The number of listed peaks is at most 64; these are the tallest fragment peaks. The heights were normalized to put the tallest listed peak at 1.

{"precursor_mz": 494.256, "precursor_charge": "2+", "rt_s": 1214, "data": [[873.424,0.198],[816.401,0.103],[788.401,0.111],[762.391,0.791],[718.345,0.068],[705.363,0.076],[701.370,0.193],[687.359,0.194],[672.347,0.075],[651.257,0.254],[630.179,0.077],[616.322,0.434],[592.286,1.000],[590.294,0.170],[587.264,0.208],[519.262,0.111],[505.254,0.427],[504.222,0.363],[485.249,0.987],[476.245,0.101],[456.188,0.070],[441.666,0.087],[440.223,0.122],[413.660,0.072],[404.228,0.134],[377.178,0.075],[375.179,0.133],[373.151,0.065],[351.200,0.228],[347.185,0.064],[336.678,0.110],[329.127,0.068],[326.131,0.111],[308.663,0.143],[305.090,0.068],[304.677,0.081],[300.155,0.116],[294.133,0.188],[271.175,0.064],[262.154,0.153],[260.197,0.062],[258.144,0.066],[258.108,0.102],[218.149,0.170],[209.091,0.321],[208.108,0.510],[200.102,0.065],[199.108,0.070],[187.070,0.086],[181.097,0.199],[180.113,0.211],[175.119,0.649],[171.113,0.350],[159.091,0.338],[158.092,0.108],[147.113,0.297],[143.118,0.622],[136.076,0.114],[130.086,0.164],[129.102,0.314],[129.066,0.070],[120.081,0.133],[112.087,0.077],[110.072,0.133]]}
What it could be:
1. QPGLSGC[Carbamidomethyl]LR (confidence 99%)
Modifications: carbamidomethylation on C7
Formula: C40H70N14O13S
Calculated monoisotopic mass: 986.4967 Da
Share of listed intensity explained: 40%
Backbone bonds with an ion: 5 of 8
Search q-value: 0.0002
Precursor neutral mass: 986.497 Da
Residues whose order the peaks leave open: Q1-P2, G6-L8
Annotation: 112.087 = imm R-NH3, 158.092 = y1-NH3, 175.119 = y1, 208.108 = b2-H2O, 209.091 = b2-NH3, 258.144 = internal GLS, 271.175 = y2-NH3, 305.090 = internal SGC[Carbamidomethyl], 485.249 = precursor-H2O++, 505.254 = y4, 592.286 = y5, 687.359 = y6-H2O, 705.363 = y6, 762.391 = y7

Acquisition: Proteolysis was carried out with trypsin. Setup: Q Exactive, HCD.